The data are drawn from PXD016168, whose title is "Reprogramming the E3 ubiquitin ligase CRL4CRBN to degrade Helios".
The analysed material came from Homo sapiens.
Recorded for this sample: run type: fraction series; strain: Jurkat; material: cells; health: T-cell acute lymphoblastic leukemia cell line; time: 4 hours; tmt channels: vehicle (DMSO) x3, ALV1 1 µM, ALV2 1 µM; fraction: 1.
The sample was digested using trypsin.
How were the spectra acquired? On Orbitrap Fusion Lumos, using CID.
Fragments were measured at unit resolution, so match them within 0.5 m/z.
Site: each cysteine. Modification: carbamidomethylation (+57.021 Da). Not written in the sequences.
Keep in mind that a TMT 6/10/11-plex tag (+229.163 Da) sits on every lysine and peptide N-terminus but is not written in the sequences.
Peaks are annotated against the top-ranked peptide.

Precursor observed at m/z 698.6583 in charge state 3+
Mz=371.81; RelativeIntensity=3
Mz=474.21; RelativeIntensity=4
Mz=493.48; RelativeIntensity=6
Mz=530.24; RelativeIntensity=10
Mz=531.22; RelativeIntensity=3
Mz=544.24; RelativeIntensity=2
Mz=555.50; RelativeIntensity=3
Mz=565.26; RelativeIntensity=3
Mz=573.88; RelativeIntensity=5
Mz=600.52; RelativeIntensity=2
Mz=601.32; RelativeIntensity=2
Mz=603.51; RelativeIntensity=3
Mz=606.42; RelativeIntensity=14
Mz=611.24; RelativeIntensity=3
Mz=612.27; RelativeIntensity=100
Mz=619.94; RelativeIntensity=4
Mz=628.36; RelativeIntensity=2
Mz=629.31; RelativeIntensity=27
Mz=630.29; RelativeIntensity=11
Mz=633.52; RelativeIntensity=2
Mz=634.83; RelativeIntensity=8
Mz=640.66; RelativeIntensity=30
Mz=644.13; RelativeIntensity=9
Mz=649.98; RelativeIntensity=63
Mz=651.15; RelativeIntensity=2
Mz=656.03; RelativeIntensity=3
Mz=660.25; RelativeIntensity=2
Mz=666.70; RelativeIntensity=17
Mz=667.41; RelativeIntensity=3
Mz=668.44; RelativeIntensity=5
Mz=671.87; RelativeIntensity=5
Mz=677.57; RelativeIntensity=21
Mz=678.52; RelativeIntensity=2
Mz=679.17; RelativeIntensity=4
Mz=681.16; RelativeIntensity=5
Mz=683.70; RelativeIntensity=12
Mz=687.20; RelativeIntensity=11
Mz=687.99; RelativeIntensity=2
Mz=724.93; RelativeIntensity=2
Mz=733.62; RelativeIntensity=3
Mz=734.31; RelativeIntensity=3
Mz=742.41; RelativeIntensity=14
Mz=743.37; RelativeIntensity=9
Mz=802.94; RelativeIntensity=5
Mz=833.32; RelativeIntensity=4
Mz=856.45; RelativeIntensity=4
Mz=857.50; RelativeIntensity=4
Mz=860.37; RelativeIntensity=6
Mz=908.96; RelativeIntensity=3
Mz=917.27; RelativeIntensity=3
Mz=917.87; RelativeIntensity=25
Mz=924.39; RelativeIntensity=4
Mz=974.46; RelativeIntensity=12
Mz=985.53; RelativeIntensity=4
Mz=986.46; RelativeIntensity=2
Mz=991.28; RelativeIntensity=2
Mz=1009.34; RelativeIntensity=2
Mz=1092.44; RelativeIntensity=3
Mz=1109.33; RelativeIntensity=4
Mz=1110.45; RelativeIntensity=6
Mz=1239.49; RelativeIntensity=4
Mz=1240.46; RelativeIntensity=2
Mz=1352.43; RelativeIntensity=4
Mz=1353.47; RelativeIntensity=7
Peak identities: {"y5": 628.36, "y9": 1109.33, "y9^2": 555.50, "y10^2": 619.94, "y11": 1352.43, "b3": 530.24, "b4": 629.31, "b5": 742.41, "b6": 856.45, "b7": 985.53, "b14^2": 917.87, "b15^3": 649.98, "b14^3 or b4-NH3": 612.27, "b3 isotope": 531.22, "b4 isotope": 630.29, "b7 isotope": 986.46}
Best match: DGQVINETS(fo)QHHDDLE (confidence 0.80); else DGQVINET(fo)SQHHDDLE (confidence 0.10)
Protein match: Vimentin (VIM, P08670) | Observed mass: 2092.953 Da